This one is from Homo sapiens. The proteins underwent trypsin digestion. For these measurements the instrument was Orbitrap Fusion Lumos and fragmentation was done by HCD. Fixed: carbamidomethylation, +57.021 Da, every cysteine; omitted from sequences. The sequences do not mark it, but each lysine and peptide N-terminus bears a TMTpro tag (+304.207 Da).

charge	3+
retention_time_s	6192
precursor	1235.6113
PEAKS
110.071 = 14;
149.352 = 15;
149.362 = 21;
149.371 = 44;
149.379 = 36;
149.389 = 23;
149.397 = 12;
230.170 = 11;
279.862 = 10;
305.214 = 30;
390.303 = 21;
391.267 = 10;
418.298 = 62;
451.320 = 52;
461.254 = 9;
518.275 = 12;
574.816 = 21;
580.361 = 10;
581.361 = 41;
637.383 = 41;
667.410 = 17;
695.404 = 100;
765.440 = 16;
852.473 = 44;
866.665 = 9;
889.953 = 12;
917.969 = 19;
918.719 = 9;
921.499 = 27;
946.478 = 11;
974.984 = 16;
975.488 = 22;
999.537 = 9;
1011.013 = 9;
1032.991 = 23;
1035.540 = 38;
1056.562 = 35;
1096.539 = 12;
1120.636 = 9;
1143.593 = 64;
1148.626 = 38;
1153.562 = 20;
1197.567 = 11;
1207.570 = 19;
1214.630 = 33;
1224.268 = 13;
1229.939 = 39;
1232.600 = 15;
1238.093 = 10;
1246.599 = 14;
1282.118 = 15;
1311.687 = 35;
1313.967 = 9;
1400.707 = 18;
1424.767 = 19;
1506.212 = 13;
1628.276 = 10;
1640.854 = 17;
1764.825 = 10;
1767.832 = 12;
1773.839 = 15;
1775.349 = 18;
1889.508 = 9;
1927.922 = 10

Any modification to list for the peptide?
No.

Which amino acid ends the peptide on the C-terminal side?
The residue is lysine (K).

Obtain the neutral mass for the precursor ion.
First m/z − 1.00728, then × 3: 3703.812 Da.

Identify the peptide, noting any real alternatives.
LYNPENIYLSEHGGGAGNNWASGFSQGEK (prob. 99%)

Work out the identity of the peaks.
- immonium H, 110.071
- tag ion, 305.214
- a1, 390.303
- b1, 418.298
- y1, 451.320
- y2, 580.361
- b2, 581.361
- y3, 637.383
- a3, 667.410
- b3, 695.404
- y4, 765.440
- y5, 852.473
- b13++, 917.969
- b5, 921.499
- b14++, 946.478
- b15++, 974.984
- b15++ isotope, 975.488
- y6, 999.537
- y18++, 1032.991
- b6, 1035.540
- y7, 1056.562
- a7, 1120.636
- y8, 1143.593
- b7, 1148.626
- y21++, 1197.567
- y9, 1214.630
- precursor-NH3+++, 1229.939
- b8, 1311.687
- y10, 1400.707
- b9, 1424.767
- b11, 1640.854
- y17, 1927.922